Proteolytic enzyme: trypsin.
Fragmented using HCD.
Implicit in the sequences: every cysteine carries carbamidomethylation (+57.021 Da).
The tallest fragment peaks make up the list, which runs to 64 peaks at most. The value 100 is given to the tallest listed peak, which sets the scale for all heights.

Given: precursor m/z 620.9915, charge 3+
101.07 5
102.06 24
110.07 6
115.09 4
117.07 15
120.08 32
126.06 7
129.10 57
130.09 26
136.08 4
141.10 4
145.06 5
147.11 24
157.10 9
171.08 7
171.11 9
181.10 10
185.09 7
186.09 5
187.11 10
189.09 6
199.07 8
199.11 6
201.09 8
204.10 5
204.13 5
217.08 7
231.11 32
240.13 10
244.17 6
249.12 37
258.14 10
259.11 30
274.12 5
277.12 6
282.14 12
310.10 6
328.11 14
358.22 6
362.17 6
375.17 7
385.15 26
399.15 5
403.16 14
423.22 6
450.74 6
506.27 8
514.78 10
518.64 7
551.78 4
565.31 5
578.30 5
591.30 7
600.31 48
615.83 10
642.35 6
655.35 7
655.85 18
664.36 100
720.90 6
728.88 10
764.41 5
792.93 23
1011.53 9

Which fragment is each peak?
- y1 +K, 147.11
- y5++, 358.22
- y8++ +PSE, 514.78
- y9++ +T, 565.31
- y10++ +T, 615.83
- y11++ +P, 664.36
- y12++ +L, 720.90
- y13++ +S, 764.41
- y14++ +G, 792.93
- b2 +EF, 277.12
- y1-H2O, 129.10
- y1-NH3, 130.09
- y8-NH3, 1011.53
- y8-NH3++, 506.27
- y11-H2O++, 655.35
- y11-NH3++, 655.85
- b2-H2O, 259.11
- b4-H2O, 403.16
- a1, 102.06
- a2, 249.12
- int. GS-CO, 117.07
- int. GS, 145.06
- int. PS-CO, 157.10
- int. PT-CO, 171.11
- int. PT-H2O, 181.10
- int. PS, 185.09
- int. SE-CO, 189.09
- int. SE-H2O, 199.07
- int. PT, 199.11
- int. SE, 217.08
- int. GSL-H2O, 240.13
- int. GSL, 258.14
- immonium Q, 101.07
- immonium F, 120.08

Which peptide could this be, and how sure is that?
1. EFGSLPTTPSEQRQRK (99%)

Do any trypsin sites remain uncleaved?
2, C-terminal to R13 and R15.

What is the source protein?
Syntaxin-7 (Stx7, O70439), residues 72 to 87.

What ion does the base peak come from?
That's y11++ at m/z 664.36, in other words the last 11 residues (PTTPSEQRQRK), charge 2+.

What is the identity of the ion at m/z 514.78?
m/z 514.78 is assigned as y8++, that is, the last 8 residues (PSEQRQRK), charge 2+.